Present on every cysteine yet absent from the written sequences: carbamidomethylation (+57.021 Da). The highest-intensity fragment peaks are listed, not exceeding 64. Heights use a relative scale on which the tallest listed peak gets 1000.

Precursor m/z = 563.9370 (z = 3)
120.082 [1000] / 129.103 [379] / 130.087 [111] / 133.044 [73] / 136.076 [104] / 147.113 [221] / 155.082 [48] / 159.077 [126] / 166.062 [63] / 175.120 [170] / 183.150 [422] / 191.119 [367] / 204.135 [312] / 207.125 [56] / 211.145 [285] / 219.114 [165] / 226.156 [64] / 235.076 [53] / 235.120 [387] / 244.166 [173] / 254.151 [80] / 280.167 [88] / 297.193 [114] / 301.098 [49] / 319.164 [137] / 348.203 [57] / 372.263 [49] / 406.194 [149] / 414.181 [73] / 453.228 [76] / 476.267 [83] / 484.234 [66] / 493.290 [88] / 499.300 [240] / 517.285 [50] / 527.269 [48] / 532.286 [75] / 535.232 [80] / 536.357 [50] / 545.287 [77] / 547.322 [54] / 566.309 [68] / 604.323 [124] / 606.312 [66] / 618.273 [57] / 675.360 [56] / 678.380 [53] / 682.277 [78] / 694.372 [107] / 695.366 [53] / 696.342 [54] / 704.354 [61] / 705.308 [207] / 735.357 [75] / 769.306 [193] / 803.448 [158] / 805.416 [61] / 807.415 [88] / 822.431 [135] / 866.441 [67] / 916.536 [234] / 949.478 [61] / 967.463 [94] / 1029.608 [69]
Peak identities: {"120.082": "imm(F)", "129.103": "y1-H2O", "130.087": "y1-NH3", "147.113": "y1", "191.119": "a2", "204.135": "y2", "219.114": "b2", "319.164": "y3", "348.203": "int PHI", "406.194": "y4", "453.228": "b4", "476.267": "int PHIQ", "535.232": "y5", "566.309": "b5", "604.323": "int PHIQQ", "618.273": "y6-CH4SO", "682.277": "y6", "694.372": "b6", "705.308": "y7-CH4SO", "769.306": "y7", "822.431": "b7"}
Peptide: FAPHIQQVSM(ox)ESN(deam)GK, confident, 99%
Modifications: oxidation on M10 and deamidation on N13
Theoretical neutral mass: 1688.7828 Da
Share of listed intensity explained: 48%
Bond coverage: 12 of 14
Observed mass: 1688.789 Da
Order not shown by the fragments: F1-A2, P3-H4

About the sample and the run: The sample is from Arabidopsis thaliana. The sample: strain: Col-0; genotype: wild type; material: seedlings (cotyledons); treatment: none (no lincomycin); time: 6 days after sowing; extract: soluble protein fraction. Proteolysis: trypsin. Recorded on Q Exactive.